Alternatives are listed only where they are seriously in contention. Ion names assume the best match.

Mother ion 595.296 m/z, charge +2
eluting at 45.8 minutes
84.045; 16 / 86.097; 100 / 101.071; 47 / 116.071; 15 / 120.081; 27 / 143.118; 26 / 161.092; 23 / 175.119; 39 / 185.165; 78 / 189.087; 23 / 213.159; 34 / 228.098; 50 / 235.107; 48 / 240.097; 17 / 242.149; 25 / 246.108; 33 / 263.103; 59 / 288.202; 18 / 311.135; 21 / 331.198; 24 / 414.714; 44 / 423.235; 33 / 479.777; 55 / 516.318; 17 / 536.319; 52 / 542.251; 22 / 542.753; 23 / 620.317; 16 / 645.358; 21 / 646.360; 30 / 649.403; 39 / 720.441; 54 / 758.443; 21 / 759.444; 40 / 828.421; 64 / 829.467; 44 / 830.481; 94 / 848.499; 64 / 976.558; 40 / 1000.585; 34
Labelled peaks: 86.097: imm. L/I | 828.421: y7 | 263.103: b2 | 235.107: a2 | 414.714: y7²⁺ | 175.119: y1 | 120.081: imm. F | 84.045: imm. E-H2O
Putative peptide: DFVPEALENR, 90%
Modified residues: none | Molecular formula: C52H80N14O18 | Calculated monoisotopic mass: 1188.5775 Da | Matched intensity: 26% | Protein match: Cytochrome P450 (PSYICH_LOCUS15436, A0A9P0DF42) | Residues: 258-267 | Neutral mass: 1188.577 Da | Order not fixed by the main ion series: D1-F2, P4-N9
Probably co-isolated: VLQQAIITFR/2 at m/z 594.86, with 213.159: b2 | 423.235: y3 | 536.319: y4 | 649.403: y5 | 720.441: y6 | 848.499: y7 | 976.558: y8

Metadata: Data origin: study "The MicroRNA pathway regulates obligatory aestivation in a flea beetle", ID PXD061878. Taxon: Psylliodes chrysocephalus. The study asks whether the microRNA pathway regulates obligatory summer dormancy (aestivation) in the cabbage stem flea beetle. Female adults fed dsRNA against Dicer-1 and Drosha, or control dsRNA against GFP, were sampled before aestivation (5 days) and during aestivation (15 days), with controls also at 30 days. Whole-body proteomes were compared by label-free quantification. Digestion: trypsin. Which instrument and fragmentation? Q Exactive and HCD.